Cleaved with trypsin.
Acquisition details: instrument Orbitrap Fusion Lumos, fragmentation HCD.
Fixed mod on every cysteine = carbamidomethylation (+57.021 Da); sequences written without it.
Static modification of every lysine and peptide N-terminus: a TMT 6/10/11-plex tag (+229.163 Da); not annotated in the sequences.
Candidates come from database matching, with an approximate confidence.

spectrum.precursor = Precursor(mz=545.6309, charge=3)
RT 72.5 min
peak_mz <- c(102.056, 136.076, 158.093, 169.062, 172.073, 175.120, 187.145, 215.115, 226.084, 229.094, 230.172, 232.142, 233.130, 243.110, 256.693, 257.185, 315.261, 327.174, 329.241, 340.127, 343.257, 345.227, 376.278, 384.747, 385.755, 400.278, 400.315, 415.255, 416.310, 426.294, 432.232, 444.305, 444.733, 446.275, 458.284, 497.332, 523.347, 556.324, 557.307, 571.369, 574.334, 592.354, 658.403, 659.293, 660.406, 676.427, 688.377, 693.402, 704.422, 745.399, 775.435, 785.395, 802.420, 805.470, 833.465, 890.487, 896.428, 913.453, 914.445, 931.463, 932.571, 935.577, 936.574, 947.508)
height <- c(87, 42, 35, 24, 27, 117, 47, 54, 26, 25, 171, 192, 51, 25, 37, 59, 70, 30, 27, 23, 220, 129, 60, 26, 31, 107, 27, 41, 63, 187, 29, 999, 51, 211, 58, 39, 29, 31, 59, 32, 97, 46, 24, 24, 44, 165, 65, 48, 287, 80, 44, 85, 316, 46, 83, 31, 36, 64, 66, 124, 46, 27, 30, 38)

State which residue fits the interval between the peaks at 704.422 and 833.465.
The separation is 129.043, consistent with glutamate (E) at residue mass 129.043.

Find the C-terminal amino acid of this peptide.
It is arginine (R).

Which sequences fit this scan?
LTPYEGGNQTIGR
Reliability: very strong, 99%
Alternative assignments: none in contention

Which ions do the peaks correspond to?
175.120 -> y1, 232.142 -> y2, 345.227 -> y3, 446.275 -> y4, 574.334 -> y5, 688.377 -> y6, 745.399 -> y7, 802.420 -> y8, 931.463 -> y9, 343.257 -> b1, 444.305 -> b2, 704.422 -> b4, 833.465 -> b5, 890.487 -> b6, 947.508 -> b7, 158.093 -> y1-NH3, 215.115 -> y2-NH3, 556.324 -> y5-H2O, 557.307 -> y5-NH3, 785.395 -> y8-NH3, 913.453 -> y9-H2O, 914.445 -> y9-NH3, 426.294 -> b2-H2O, 523.347 -> b3-H2O, 315.261 -> a1, 416.310 -> a2, 676.427 -> a4, 805.470 -> a5, 172.073 -> internal GN, 229.094 -> internal GGN, 243.110 -> internal NQ, 102.056 -> immonium E, 136.076 -> immonium Y, 230.172 -> whole tag